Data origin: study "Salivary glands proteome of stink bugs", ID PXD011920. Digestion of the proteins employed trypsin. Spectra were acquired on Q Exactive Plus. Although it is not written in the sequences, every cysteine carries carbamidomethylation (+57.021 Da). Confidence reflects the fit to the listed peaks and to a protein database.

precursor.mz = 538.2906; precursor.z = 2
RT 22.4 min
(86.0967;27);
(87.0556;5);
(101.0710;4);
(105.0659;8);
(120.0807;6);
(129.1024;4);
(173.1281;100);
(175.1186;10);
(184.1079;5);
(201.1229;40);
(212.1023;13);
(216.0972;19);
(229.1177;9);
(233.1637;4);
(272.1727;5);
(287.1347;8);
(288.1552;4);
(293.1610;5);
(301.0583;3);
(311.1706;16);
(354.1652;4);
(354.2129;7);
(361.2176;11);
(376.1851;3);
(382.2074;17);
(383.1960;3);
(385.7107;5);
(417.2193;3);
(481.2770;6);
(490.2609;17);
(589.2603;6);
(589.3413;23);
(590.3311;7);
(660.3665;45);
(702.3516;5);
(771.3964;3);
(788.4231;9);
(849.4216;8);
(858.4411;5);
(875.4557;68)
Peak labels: 175.1186 = y1, 361.2176 = y3, 490.2609 = y4, 660.3665 = y6, 788.4231 = y7, 875.4557 = y8, 201.1229 = b2, 288.1552 = b3, 771.3964 = y7-NH3, 385.7107 = y7-H2O++, 173.1281 = a2, 216.0972 = SQ internal, 287.1347 = SQA internal, 86.0967 = immonium L/I, 101.0710 = immonium Q
Candidate: SISQAVESVR
Confidence: 0.99
Could also be: none found
PTMs: none; Elemental formula: C44H78N14O17; Precursor mass error: -0.3 ppm; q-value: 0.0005; Order not shown by the fragments: S1-I2, A5-V6, S8-V9
Probable second peptide in the scan: VEFIGDQNR, 2+, precursor 539.27. Ions: 229.1177 = b2, 376.1851 = b3, 417.2193 = y3, 702.3516 = y6, 849.4216 = y7